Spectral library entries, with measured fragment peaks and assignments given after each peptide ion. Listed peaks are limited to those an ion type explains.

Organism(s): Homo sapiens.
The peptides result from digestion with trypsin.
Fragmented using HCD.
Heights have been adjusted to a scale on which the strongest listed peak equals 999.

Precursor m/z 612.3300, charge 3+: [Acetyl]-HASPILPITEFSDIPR
152.082 59 a1
175.119 339 y1
233.102 69 b2-H2O
251.115 152 b2
255.146 128 y2-NH3
272.172 265 y2
280.166 192 int. SPI-H2O
294.182 183 int. PIT-H2O
298.176 147 int. SPI
312.192 114 int. PIT
320.134 185 b3-H2O
324.226 55 int. PIL
338.145 312 b3
379.713 51 b7++
385.255 359 y3
500.288 69 y4
548.281 473 b5
587.312 271 y5
633.371 127 a6
643.353 63 b6-H2O
661.367 999 b6
734.384 480 y6
863.430 283 y7
871.497 133 b8
964.473 747 y8
1077.561 124 y9
1174.605 189 y10
ID confidence: 0.99

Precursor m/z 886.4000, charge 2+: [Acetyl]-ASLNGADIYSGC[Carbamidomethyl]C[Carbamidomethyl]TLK
129.103 171 y1-H2O
130.087 116 y1-NH3
136.076 119 imm Y
147.113 228 y1
173.093 125 a2
173.129 32 int. SL-CO
183.076 454 b2-H2O
183.114 66 int. SL-H2O
200.139 31 int. LN-CO
201.087 253 b2
201.123 35 int. SL
228.134 120 int. LN
243.109 38 int. NGA
244.092 33 int. GAD
260.197 74 y2
296.160 234 b3-H2O
314.167 34 b3
361.245 35 y3
428.214 77 b4
467.224 112 b5-H2O
468.210 31 b5-NH3
485.237 171 b5
539.253 82 b6-NH3
556.273 83 b6
653.291 106 b7-H2O
654.275 161 b7-NH3
671.299 203 b7
681.302 111 y5
738.324 311 y6
784.378 38 b8
825.358 582 y7
877.408 37 prec-H2O++
988.422 999 y8
1101.512 324 y9
1198.515 30 y10-H2O
1216.532 587 y10
1287.573 152 y11
1344.592 301 y12
1441.603 38 y13-NH3
1458.644 203 y13
1571.712 29 y14
ID confidence: 0.99